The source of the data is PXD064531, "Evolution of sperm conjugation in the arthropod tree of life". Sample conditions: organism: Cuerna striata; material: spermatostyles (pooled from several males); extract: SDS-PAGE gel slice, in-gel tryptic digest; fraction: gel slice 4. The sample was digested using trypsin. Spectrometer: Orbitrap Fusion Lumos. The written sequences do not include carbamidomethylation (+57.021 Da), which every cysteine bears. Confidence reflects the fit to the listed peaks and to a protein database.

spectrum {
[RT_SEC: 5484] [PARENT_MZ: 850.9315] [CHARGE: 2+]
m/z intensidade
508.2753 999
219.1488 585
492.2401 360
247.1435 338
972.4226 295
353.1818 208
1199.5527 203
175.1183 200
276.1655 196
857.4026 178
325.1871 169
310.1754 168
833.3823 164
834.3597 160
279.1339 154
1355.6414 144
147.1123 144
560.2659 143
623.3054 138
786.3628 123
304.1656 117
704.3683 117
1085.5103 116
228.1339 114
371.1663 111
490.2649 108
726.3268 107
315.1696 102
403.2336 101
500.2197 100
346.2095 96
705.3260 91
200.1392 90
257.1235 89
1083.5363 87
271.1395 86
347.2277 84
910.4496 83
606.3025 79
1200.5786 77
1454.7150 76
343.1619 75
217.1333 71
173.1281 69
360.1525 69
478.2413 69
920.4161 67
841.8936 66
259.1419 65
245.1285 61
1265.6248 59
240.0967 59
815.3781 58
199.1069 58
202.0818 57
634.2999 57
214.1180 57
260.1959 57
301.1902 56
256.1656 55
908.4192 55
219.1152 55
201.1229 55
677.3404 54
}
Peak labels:
m/z 147.1123: y1 +K
m/z 310.1754: y2 +Y
m/z 508.2753: y4 +PT
m/z 623.3054: y5 +D
m/z 786.3628: y6 +Y
m/z 857.4026: y7 +A
m/z 972.4226: y8 +D
m/z 1085.5103: y9 +L
m/z 1199.5527: y10 +N
m/z 1355.6414: y12 +GV
m/z 1454.7150: y13 +V
m/z 247.1435: b2 +FV
m/z 346.2095: b3 +V
m/z 403.2336: b4 +G
m/z 490.2649: y4-H2O
m/z 219.1488: a2
m/z 199.1069: internal PT
m/z 200.1392: internal NL-CO
m/z 214.1180: internal VN
m/z 228.1339: internal NL
m/z 256.1656: internal VVG
m/z 271.1395: internal GVN
m/z 343.1619: internal NLD
First choice: FVVGVNLDAYDPTYK (prob. 99%)
Modifications: none
Molecular formula: C80H117N17O24
Monoisotopic mass: 1699.8457 Da
Error: +1.6 ppm
Backbone bonds with an ion: 12 of 14
Measured neutral mass: 1699.848 Da
Stretches of unproven order: F1-V2, P12-T13